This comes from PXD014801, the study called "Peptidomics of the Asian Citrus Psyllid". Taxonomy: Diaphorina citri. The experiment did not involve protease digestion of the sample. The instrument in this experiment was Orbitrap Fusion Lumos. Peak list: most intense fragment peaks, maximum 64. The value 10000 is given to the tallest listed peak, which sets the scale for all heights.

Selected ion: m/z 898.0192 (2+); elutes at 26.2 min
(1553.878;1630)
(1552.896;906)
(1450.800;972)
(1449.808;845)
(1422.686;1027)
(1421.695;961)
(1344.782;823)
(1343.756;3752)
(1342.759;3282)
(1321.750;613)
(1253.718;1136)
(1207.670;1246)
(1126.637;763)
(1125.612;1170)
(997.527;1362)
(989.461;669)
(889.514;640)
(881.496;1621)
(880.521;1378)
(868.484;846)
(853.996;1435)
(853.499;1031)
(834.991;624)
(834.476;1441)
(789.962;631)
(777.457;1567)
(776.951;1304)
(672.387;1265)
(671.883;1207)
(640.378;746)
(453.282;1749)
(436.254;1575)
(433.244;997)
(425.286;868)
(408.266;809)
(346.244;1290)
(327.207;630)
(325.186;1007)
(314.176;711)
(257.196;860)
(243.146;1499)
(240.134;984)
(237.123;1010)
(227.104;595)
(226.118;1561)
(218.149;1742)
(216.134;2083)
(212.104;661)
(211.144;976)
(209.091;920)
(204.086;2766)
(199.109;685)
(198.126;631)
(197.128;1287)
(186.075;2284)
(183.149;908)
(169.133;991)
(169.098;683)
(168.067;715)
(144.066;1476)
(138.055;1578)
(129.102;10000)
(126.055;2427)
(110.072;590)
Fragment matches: y2 +KA 218.149; y3 +K 346.244; y12 1342.759; y12++ 671.883; y14 +PL 1552.896; y14++ 776.951; b2 +KN 243.146; b4 +PL 453.282; b11 1207.670; b13 +LE 1449.808; b15++ +KK 853.499; b2-NH3 226.118; b4-NH3 436.254; a4 425.286; p-NH3++ 889.514; internal-NPL 325.186; y12++ isotope 672.387; y14++ isotope 777.457; b15++ isotope 853.996; y12 isotope 1343.756; b13 isotope 1450.800
Sequence: KNPLPTKEAIDLEKKA [0.90]
Elemental formula: C80H139N21O25; Share of listed intensity explained: 36%; Bond coverage: 6 of 15; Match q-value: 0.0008; From protein: Thymosin beta (LOC103524312, A0A1S4ES95); Residues: 92-107; Protein's organism: Diaphorina citri; Neutral mass: 1794.024 Da; Residues whose order the peaks leave open: K1-N2, P3-L4, P5-D11, L12-E13